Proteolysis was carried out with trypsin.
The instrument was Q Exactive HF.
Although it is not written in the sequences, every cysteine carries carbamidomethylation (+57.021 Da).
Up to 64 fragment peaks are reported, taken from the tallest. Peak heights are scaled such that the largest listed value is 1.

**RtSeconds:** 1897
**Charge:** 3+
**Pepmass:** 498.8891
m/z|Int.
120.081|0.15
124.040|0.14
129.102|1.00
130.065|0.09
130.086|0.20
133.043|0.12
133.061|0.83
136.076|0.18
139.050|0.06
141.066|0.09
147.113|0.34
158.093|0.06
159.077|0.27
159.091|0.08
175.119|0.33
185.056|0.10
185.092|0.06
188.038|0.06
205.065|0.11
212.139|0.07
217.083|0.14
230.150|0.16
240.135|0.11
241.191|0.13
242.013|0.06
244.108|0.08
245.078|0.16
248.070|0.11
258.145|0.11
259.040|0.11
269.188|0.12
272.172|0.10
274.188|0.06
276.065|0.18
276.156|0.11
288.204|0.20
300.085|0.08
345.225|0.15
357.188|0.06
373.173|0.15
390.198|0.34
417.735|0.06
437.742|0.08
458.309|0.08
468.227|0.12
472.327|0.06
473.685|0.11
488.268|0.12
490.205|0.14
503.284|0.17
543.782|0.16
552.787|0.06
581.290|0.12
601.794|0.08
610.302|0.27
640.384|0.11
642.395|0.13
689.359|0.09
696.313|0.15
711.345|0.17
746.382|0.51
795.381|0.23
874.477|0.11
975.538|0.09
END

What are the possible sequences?
#1 DCDETKGWINEK [99%]

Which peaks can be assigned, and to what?
147.113 (y1); 276.156 (y2); 390.198 (y3); 503.284 (y4); 689.359 (y5); 746.382 (y6); 874.477 (y7); 437.742 (y7^2); 488.268 (y8^2); 552.787 (y9^2); 610.302 (y10^2); 276.065 (b2); 129.102 (y1-H2O); 130.086 (y1-NH3); 258.145 (y2-H2O); 373.173 (y3-NH3); 543.782 (y9-H2O^2); 601.794 (y10-NH3^2); 248.070 (a2); 133.043 (immonium C(cam)); 159.091 (immonium W)

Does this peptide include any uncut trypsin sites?
1; cleavage was missed after K6.

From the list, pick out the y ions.
y1, y2, y3, y4, y5, y6, y7, y8, y9 and y10.

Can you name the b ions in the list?
b2.

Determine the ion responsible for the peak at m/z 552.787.
That's y9^2 at m/z 552.787, in other words the last 9 residues (ETKGWINEK), charge 2+.